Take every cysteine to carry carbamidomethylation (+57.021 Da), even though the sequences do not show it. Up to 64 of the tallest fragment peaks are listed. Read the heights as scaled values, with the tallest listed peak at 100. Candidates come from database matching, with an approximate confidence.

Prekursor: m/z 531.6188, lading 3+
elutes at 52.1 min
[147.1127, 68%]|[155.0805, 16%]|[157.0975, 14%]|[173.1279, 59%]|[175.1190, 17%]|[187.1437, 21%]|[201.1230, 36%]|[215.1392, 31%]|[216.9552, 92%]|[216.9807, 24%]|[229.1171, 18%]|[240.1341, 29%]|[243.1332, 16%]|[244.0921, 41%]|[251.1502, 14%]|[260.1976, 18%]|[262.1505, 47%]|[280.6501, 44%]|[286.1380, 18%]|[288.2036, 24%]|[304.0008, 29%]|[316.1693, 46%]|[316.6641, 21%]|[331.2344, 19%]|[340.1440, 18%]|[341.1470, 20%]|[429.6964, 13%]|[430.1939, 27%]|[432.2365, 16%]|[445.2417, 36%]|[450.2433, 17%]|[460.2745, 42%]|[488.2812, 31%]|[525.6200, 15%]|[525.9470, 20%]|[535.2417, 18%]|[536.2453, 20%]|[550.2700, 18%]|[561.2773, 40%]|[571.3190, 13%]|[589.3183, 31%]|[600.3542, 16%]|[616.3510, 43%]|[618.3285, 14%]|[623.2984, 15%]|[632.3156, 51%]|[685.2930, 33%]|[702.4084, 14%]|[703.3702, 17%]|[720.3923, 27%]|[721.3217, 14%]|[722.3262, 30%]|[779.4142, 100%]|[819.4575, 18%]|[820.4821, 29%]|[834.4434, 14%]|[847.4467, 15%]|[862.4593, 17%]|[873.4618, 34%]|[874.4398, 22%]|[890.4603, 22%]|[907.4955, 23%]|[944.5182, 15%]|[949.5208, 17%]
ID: QALHQAAGNLEEALK [0.99]
Theoretical neutral mass: 1591.8318 Da
Backbone bonds with an ion: 9 of 14
Organism: Bos taurus
Order not shown by the fragments: Q1-H4, Q5-A6, G8-N9
Fragment ions: 147.1127 = y1 | 260.1976 = y2 | 280.6501 = b5-H2O++ | 316.1693 = b6-H2O++ | 316.6641 = b6-NH3++ | 331.2344 = y3 | 432.2365 = b4-H2O | 450.2433 = b4 | 460.2745 = y4 | 525.6200 = precursor-H2O+++ | 525.9470 = precursor-NH3+++ | 561.2773 = b5-NH3 | 571.3190 = y5-H2O | 589.3183 = y5 | 623.2984 = b12-NH3++ | 632.3156 = b6-NH3 | 702.4084 = y6 | 720.3923 = b7 | 873.4618 = y8 | 944.5182 = y9

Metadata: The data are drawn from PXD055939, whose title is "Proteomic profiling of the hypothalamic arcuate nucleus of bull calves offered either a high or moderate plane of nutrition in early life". The sample was prepared from Bos taurus. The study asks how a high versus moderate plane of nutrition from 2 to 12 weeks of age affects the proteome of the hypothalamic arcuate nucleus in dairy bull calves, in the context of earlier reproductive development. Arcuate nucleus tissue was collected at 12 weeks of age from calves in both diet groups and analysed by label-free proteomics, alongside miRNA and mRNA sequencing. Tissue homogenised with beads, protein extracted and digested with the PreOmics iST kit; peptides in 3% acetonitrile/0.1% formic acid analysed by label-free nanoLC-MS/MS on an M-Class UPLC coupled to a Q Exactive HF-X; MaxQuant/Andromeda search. Experimental condition: material: hypothalamic arcuate nucleus. The digestion used trypsin. The method of fragmentation was HCD.